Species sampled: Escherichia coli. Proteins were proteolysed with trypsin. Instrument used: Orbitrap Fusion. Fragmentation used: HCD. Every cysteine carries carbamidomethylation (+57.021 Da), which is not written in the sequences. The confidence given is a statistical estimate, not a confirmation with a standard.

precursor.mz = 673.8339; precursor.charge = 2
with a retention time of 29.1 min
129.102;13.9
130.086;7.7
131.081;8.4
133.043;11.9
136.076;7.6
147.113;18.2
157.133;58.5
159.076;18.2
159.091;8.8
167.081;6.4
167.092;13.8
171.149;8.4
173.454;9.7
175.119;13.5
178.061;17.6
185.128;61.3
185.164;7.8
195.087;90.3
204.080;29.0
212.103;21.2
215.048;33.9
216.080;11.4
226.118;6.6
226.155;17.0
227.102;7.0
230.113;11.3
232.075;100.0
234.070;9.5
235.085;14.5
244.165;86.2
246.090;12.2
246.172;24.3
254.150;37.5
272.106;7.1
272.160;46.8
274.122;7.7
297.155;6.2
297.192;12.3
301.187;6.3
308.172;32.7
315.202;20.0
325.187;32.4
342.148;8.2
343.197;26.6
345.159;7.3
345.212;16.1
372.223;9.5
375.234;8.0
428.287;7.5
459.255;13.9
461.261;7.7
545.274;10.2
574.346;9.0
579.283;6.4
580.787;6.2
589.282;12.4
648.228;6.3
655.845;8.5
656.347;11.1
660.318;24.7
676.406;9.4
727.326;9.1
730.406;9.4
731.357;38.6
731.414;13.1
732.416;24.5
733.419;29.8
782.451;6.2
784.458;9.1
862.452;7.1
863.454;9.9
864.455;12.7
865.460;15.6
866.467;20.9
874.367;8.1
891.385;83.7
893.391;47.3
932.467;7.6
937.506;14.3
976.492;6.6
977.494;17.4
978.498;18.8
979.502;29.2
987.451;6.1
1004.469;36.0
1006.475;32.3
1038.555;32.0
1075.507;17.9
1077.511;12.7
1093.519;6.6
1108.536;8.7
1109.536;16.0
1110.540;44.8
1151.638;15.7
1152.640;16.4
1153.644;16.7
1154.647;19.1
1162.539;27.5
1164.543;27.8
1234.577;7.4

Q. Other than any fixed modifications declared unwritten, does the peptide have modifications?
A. No.

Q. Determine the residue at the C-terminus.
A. K = lysine.

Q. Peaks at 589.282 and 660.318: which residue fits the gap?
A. The separation is 71.036, consistent with alanine (A) at residue mass 71.037.

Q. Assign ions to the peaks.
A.
ion	m/z
y1-H2O	129.102
y1-NH3	130.086
immonium C(cam)	133.043
y1	147.113
a2	157.133
b2	185.128
internal ASA-H2O	212.103
y2-H2O	226.155
internal ASA	230.113
y2	244.165
b3-H2O	254.150
b3	272.160
a4	315.202
b4-H2O	325.187
b4	343.197
internal ALC	345.159
y3	345.212
y5	589.282
y6	660.318
y7	731.357
y8-NH3	874.367
y8	891.385
y9-NH3	987.451
y9	1004.469
y10	1075.507
y11	1162.539

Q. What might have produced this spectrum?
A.
1) LASALCAAEDTPK (near certain)
Further peaks fit a co-eluting peptide: GHLTASTVIQYR/2 at m/z 673.36, with y1 175.119, b2 195.087, b3 308.172, y7 866.467, y8 937.506, y9 1038.555, y10 1151.638